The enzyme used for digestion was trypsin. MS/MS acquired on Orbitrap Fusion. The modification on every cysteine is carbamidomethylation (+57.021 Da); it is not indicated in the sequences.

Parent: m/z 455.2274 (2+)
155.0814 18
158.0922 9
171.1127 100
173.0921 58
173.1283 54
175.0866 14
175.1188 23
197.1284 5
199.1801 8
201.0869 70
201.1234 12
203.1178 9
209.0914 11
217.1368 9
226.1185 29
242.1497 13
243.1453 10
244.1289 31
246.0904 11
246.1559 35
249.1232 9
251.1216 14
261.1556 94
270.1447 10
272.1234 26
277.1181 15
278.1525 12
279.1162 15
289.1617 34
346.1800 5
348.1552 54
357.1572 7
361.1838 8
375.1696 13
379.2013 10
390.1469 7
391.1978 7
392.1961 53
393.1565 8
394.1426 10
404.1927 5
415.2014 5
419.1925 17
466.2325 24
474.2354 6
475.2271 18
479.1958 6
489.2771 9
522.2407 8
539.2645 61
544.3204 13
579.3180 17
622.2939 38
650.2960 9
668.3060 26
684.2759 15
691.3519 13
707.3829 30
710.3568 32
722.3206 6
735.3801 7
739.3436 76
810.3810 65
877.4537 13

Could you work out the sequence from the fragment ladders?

With a charge of 2+, the precursor at m/z 455.2274 amounts to 908.440 Da as a neutral molecule.

Here is the y series, read from the C-terminus and starting from water plus a proton (19.018):
y2 261.1556: +242.1378 = a gap that could be E + L/I, or K + N
y3 392.1961: +131.0405 = M
y4 539.2645: +147.0684 = F
y5 668.3060: +129.0415 = E
y6 739.3436: +71.0376 = A
y7 810.3810: +71.0374 = A
Final y -> MH+: 99.07 = V

From a start of one proton (1.007), the b ions read from the N-terminal end:
b2 171.1127: +170.1054 = a gap that could be A + V, or G + L/I
b3 242.1497: +71.0370 = A

Putting the steps together: VAAEFM[242.1378]. This is not a full sequence.

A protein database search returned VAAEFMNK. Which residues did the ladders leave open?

242.1378: NK, 242.138 by calculation
Total: 908.443 Da calculated, 908.440 Da from the precursor.

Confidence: very strong
Labelled peaks:
261.16	y2 +NK
392.20	y3 +M
539.26	y4 +F
668.31	y5 +E
739.34	y6 +A
810.38	y7 +A
171.11	b2 +VA
242.15	b3 +A
243.15	y2-H2O
244.13	y2-NH3
375.17	y3-NH3
522.24	y4-NH3
650.30	y5-H2O
722.32	y6-NH3
272.12	internal AAE
348.16	internal AEF
393.16	internal FMN
419.19	internal AAEF
479.20	internal AEFM
Probable second peptide in the scan: AEMLSTMK, charge 2, m/z 455.72; its peaks: b2 201.09, y2 278.15, y3 379.20, y4 466.23, y5 579.32, y6 710.36